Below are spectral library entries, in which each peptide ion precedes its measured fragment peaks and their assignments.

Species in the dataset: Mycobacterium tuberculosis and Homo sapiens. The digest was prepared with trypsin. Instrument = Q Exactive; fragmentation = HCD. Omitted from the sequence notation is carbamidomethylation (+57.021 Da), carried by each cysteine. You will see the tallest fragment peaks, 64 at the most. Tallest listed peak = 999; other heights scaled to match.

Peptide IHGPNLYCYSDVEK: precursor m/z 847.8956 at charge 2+
[101.071]=213
[110.071]=738 (immonium H)
[115.086]=122
[120.081]=147
[129.102]=428 (y1-H2O)
[130.086]=181 (y1-NH3)
[133.043]=102 (immonium C(cam))
[136.075]=295 (immonium Y)
[147.112]=297 (y1)
[155.081]=71
[159.092]=91
[166.061]=722
[173.128]=79
[175.119]=301
[178.134]=141
[189.087]=101
[195.088]=178
[200.141]=72
[201.123]=96
[212.102]=120
[217.081]=81
[223.154]=270 (a2)
[226.118]=387
[234.123]=438
[240.133]=90
[251.149]=999 (b2)
[255.146]=90
[257.124]=76
[258.145]=247 (y2-H2O)
[269.124]=85 (GPN internal)
[272.174]=174
[276.155]=156 (y2)
[283.140]=73
[300.167]=86
[308.171]=296 (b3)
[325.186]=228 (PNL internal)
[345.139]=137
[354.213]=74
[375.223]=134 (y3)
[382.207]=95 (GPNL internal)
[526.159]=71 (CYSD internal)
[577.281]=149 (y5)
[735.406]=128
[740.342]=107 (y6)
[791.348]=123 (y13++)
[791.852]=198 (y13++ iso1)
[795.411]=75 (b7)
[900.366]=128 (y7)
[957.535]=298
[1009.533]=102
[1058.586]=77
[1063.432]=110 (y8)
[1145.612]=265
[1238.599]=251
[1244.682]=164
[1266.573]=118
[1267.560]=84
[1321.637]=85
[1324.672]=77
[1351.677]=74
[1388.623]=102
[1444.641]=208 (y12)
[1445.639]=235 (y12 iso1)
[1469.787]=95
P(correct): 99%

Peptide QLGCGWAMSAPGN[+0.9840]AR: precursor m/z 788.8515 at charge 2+
[101.071]=69 (a1)
[110.071]=50
[120.081]=79
[129.066]=52
[129.102]=91
[130.086]=32
[132.081]=28
[133.043]=84 (immonium C(cam))
[136.075]=59
[141.065]=39
[141.102]=54
[147.112]=55
[158.092]=56 (y1-NH3)
[159.091]=117 (immonium W)
[169.133]=42
[175.118]=243 (y1)
[184.072]=30
[186.123]=29
[187.086]=35
[196.144]=109
[197.128]=169
[201.123]=35
[214.154]=200 (a2)
[218.059]=53 (GC internal)
[224.138]=60 (b2-H2O)
[225.122]=99 (b2-NH3)
[229.132]=32 (y2-NH3)
[230.131]=28
[242.149]=78 (b2)
[246.155]=999 (y2)
[258.123]=147 (WA internal)
[272.171]=38
[281.160]=32 (b3-H2O)
[282.144]=49 (b3-NH3)
[299.171]=113 (b3)
[315.177]=28
[343.175]=30
[344.171]=49
[351.165]=71
[357.192]=77
[361.183]=61 (y3)
[369.156]=30
[408.187]=162
[415.210]=35
[428.228]=29
[442.174]=38 (b4-NH3)
[468.225]=33
[498.227]=66 (y5-NH3)
[499.193]=64 (b5-NH3)
[514.272]=32
[515.256]=237 (y5)
[586.293]=90 (y6)
[639.266]=30
[657.281]=62
[673.325]=190 (y7)
[685.273]=77 (b6-NH3)
[756.311]=61 (b7-NH3)
[779.842]=71 (parent-H2O++)
[800.400]=38
[804.362]=171 (y8)
[875.402]=261 (y9)
[1061.483]=55 (y10)
[1118.502]=103 (y11)
[1335.552]=117 (y13)
P(correct): 99%